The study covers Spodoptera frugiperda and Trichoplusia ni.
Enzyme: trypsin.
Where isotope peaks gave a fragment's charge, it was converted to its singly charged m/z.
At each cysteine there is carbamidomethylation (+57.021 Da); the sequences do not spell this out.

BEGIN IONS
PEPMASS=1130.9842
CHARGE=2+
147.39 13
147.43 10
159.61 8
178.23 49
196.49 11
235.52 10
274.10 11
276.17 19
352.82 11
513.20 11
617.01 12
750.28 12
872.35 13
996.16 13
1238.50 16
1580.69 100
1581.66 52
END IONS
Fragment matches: 1580.69 [y16], 276.17 [y2], 1238.50 [y12], 274.10 [int(SGE)]
Rank 1: MLSGEYPSSAQDNSSSSAADTR (prob. 0.60)
Observed mass: 2259.954 Da